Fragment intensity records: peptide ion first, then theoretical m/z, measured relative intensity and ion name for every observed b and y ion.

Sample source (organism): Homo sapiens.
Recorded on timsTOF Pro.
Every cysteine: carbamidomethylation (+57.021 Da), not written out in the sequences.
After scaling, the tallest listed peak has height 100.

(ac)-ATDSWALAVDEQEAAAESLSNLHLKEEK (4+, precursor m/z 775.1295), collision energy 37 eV
330.130 24 b3
417.162 22 b4
533.293 51 y4
549.301 53 y9++
603.241 25 b5
605.843 53 y10++
646.377 22 y5
674.278 32 b6
749.399 100 y13++
783.436 23 y6
784.918 59 y14++
820.436 42 y15++
858.399 4 b8
884.957 28 y16++
948.987 24 y17++
957.468 41 b9
1010.563 24 y8
1013.508 52 y18++
1071.021 31 y19++
1072.495 40 b10
1097.595 23 y9
1120.556 34 y20++
1156.074 21 y21++
1210.679 32 y10
1212.616 33 y22++
1297.711 19 y11
1426.754 5 y12

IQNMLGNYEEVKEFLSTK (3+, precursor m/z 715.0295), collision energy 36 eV
448.277 62 y4
686.853 60 y11++
724.388 44 y6
852.483 47 y7
894.448 100 y15++
951.469 43 y16++
951.551 51 y8
1209.636 47 y10
1543.764 34 y13

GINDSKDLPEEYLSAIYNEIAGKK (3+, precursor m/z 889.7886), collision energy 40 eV
275.208 86 y2
403.266 73 y4
516.350 67 y5
535.262 82 b10++
553.814 79 y10++
599.783 80 b11++
615.310 46 b6
653.872 73 y12++
681.315 78 b12++
730.337 71 b7
759.436 76 y7
781.373 76 b14++
843.421 68 b8
873.433 59 b16++
912.973 100 y16++
922.499 63 y8
1035.583 37 y9
1069.516 24 b10
1076.508 7 b19++
1106.620 42 y10
1133.050 35 b20++
1193.652 34 y11
1198.559 20 b11
1306.737 54 y12
1361.622 64 b12

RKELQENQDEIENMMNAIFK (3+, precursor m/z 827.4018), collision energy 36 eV
204.136 6 y3++
294.181 76 y2
407.265 31 y3
449.741 54 b7++
527.330 6 b4
549.260 74 y9++
571.283 27 b9++
592.345 44 y5
605.802 43 y10++
635.805 100 b10++
655.389 69 b5
692.347 75 b11++
723.386 83 y6
756.868 61 b12++
791.866 33 y13++
854.426 6 y7
879.410 50 b14++
898.474 42 b7
968.469 17 y8
1037.470 61 b17++
1094.012 54 b18++
1097.512 48 y9
1098.501 22 y18++
1141.560 20 b9
1167.546 59 b19++
1210.596 21 y10
1512.729 26 b12

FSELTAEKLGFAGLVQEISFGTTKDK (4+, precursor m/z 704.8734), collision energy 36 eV
477.234 84 b4
491.282 64 y4
649.352 70 y6
761.909 36 y14++
796.420 49 y7
797.428 43 y15++
883.452 88 y8
899.473 100 y17++
956.015 75 y18++
1125.579 60 y10

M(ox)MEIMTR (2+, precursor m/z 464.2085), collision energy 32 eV
276.167 61 y2
407.207 50 y3
408.126 54 b3
520.291 100 y4
649.334 98 y5
780.374 72 y6

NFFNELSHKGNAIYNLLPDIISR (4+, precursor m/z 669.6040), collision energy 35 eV
262.151 40 y2
409.187 30 b3
488.319 37 y4
603.346 18 y5
700.399 100 y6
813.483 27 y7
818.399 14 b14++
875.421 38 b15++
989.448 27 b8
1203.673 20 y10
1251.145 19 b22++

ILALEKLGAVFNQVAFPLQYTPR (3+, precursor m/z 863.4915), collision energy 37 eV
298.213 47 b3
511.277 61 y8++
536.283 75 y4
540.339 49 b5
664.341 43 y5
699.411 100 b13++
717.380 25 y12++
748.945 56 b14++
777.425 42 y6
781.518 32 b7
857.998 44 b16++
874.478 65 y7
909.577 47 b9
1008.645 26 b10
1021.547 13 y8
1089.589 57 y19++
1092.584 51 y9
1181.650 62 y21++
1238.192 48 y22++
1269.757 31 b12

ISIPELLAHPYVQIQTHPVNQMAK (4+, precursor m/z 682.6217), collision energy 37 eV
540.303 79 b5
591.292 49 y5
787.413 82 y7
828.930 81 y14++
877.456 100 y15++
924.472 18 y8
945.986 10 y16++
1266.662 58 y11

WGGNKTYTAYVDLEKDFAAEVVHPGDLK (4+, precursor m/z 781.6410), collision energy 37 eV
260.197 58 y2
333.682 76 y6++
383.216 55 y7++
490.235 51 b9++
529.298 100 y5
532.790 78 y10++
644.315 26 b6
666.357 42 y6
678.815 54 b12++
699.357 41 y13++
735.357 59 b13++
765.425 39 y7
807.378 18 b7
864.494 49 y8
908.426 20 b8
941.981 34 y17++
979.463 15 b9
993.536 5 y9
1064.573 39 y10
1066.010 49 b19++
1108.565 50 y20++
1135.611 5 y11
1241.595 25 b11
1282.679 14 y12
1397.706 24 y13
1489.222 5 b27++

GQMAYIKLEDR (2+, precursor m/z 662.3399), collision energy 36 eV
290.146 47 y2
317.128 100 b3
388.165 52 b4
419.188 65 y3
532.273 81 y4
551.228 41 b5
660.367 71 y5
773.452 48 y6
936.515 63 y7
1007.552 49 y8
1138.593 45 y9
1149.561 21 b10

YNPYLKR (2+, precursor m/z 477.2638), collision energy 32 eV
303.214 50 y2
416.298 11 y3
579.361 38 y4
676.414 100 y5
779.409 36 b6
790.457 16 y6

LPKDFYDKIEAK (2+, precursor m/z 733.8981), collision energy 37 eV
588.372 100 y5
601.334 57 b5
703.398 65 y6
866.462 40 y7
879.425 56 b7
1007.520 35 b8
1120.604 20 b9
1128.557 67 y9
1256.652 24 y10